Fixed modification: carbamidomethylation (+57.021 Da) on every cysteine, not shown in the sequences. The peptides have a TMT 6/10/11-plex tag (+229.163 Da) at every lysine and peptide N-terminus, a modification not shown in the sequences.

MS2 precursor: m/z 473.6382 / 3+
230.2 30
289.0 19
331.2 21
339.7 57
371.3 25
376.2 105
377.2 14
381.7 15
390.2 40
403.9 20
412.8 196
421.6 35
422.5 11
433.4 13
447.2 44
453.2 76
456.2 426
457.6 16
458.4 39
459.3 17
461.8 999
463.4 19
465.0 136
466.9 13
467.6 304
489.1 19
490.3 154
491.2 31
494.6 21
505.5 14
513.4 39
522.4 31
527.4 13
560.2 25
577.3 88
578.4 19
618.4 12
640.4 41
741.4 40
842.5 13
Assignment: ALLLTTSNK [secure]
Modifications: only the fixed ones
Elemental formula: C58[13C]8H117N13[15N]2O18
Error: +1.2 ppm
Backbone bonds with an ion: 6 of 8
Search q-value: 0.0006
Source protein: Tax1-binding protein 1 homolog (Tax1bp1, Q3UKC1)
Residues: 338-346
Species: Mus musculus
Neutral mass: 1417.893 Da
Order not shown by the fragments: A1-L3
Assigned peaks:
| m/z | ion |
|---|---|
| 339.7 | y4++ |
| 371.3 | b5++ |
| 376.2 | y1+ |
| 377.2 | y1+ isotope |
| 390.2 | y5++ |
| 412.8 | b6-H2O++ |
| 447.2 | y6++ |
| 456.2 | b7-H2O++ |
| 465.0 | b7++ |
| 467.6 | p-H2O+++ |
| 490.3 | y2+ |
| 491.2 | y2+ isotope |
| 513.4 | b8-H2O++ |
| 522.4 | b8++ |
| 577.3 | y3+ |
| 578.4 | y3+ isotope |
| 640.4 | b4+ |
| 741.4 | b5+ |
| 842.5 | b6+ |

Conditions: Organisms in this study: Homo sapiens and Mus musculus. Sample conditions: material: hippocampus; tmt channels: Ubqln2 knockout and wild type littermates mixed; method: TMT10-plex SPS-MS3, Orbitrap Fusion; fraction: 1. Digestion of the proteins employed trypsin. Spectra were acquired by CID fragmentation. Fragments were measured at unit resolution, so match them within 0.5 m/z.